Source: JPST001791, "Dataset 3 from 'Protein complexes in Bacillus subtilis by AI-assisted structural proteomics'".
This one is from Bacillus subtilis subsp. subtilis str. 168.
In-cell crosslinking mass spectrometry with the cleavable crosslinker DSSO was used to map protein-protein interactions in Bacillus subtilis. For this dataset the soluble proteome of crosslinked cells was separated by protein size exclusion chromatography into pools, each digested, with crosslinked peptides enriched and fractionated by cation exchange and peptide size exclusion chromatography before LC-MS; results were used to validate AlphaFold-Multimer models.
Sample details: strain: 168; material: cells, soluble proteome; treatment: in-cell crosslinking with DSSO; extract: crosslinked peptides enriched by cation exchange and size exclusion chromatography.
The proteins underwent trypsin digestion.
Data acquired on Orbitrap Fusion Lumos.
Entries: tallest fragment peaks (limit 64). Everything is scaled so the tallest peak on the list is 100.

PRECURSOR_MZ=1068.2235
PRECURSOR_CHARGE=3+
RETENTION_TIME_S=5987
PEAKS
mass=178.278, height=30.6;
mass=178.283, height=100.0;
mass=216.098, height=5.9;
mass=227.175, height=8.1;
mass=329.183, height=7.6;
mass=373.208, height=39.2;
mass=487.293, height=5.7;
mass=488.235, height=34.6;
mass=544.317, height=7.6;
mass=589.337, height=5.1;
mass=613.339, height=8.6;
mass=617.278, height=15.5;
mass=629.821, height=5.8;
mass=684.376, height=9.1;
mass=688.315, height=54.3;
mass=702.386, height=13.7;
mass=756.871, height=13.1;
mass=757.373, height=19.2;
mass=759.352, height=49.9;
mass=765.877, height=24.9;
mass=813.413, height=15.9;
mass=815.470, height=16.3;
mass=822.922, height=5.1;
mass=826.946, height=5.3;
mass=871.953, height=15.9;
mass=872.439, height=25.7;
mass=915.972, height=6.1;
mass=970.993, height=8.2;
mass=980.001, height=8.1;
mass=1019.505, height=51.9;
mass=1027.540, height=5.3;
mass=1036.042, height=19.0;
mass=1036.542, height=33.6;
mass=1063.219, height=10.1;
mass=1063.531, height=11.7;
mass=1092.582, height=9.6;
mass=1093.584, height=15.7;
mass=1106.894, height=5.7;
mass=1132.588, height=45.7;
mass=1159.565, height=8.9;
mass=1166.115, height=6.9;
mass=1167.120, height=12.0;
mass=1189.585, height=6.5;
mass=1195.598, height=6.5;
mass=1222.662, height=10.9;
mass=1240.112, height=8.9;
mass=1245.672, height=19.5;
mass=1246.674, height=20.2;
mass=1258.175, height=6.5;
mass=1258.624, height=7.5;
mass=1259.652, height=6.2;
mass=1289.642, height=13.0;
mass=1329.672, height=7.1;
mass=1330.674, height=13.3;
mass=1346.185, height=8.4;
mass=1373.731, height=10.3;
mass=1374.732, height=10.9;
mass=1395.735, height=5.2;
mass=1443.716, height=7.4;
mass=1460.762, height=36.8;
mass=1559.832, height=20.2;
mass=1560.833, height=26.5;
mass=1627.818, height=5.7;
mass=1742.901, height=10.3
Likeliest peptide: IIM[+15.9949]LGSAIDDNVANSIVSQLLFLAAEDPEK, probability 99%
Molecular formula: C141H232N34O48S
Monoisotopic mass: 3201.6479 Da
Error: +0.2 ppm
Intensity explained: 55%
Bonds covered: 21 of 29
Taxon: Bacillus subtilis
Observed mass: 3201.649 Da
Order not fixed by the main ion series: M3-L4, S6-A7, D9-N11, S15-I16, P28-K30
Annotated peaks: [(216.098, "internal SQ"), (227.175, "b2"), (329.183, "internal SQL"), (373.208, "y3"), (487.293, "b4"), (488.235, "y4"), (544.317, "b5"), (613.339, "b6-H2O"), (617.278, "y5"), (684.376, "b7-H2O"), (688.315, "y6"), (702.386, "b7"), (759.352, "y7"), (815.470, "b8"), (872.439, "y8"), (1019.505, "y9"), (1132.588, "y10"), (1159.565, "b11"), (1245.672, "y11"), (1246.674, "y11+i"), (1258.624, "b12"), (1329.672, "b13"), (1373.731, "y12"), (1374.732, "y12+i"), (1443.716, "b14"), (1460.762, "y13"), (1559.832, "y14"), (1560.833, "y14+i"), (1742.901, "b17")]